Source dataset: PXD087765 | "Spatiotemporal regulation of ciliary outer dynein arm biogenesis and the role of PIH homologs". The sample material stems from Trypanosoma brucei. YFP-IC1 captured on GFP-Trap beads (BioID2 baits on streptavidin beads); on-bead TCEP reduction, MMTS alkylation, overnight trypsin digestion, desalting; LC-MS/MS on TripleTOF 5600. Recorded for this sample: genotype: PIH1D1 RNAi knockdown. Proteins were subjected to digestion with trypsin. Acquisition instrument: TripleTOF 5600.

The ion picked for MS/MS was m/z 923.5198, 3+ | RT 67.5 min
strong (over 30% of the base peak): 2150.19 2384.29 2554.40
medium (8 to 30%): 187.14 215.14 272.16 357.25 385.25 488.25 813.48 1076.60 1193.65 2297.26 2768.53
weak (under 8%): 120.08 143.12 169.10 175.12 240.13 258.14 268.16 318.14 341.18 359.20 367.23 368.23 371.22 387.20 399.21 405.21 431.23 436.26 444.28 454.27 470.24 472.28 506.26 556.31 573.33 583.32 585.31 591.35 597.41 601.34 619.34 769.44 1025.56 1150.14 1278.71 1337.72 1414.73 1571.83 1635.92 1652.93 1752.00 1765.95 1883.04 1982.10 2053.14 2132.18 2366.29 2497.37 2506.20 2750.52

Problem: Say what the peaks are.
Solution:
2150.19,y20
2384.29,b23
2554.40,y24
2297.26,y21
272.16,b3
813.48,y7
2768.53,prec
187.14,a2
385.25,b4
357.25,a4
215.14,b2
601.34,b6-H2O
1883.04,y17
619.34,b6
2497.37,y23
1982.10,y18
591.35,a6
1025.56,y9
472.28,b5
2053.14,y19
1752.00,y16
597.41,y5
1652.93,y15
368.23,y3-NH3
258.14,internal GIS
454.27,b5-H2O
318.14,internal MVS
268.16,internal PAV
2366.29,b23-H2O
399.21,internal PAVM
1635.92,y15-NH3
175.12,y1
240.13,internal GIS-H2O
169.10,internal PA
444.28,a5
405.21,internal GISF
367.23,b4-H2O
120.08,imm. F
2132.18,y20-H2O
585.31,internal PAVMVS

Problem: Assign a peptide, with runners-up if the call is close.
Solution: TLGISFPAVMVSALLSRPDSELVPIR [99%]

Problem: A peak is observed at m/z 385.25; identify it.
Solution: At m/z 385.25: b4, corresponding to the first 4 residues (TLGI), charge 1+.

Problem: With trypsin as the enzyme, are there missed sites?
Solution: None present.

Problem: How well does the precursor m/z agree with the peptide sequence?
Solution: The theoretical value, m/z 923.5175, yields a relative error of +2.5 ppm.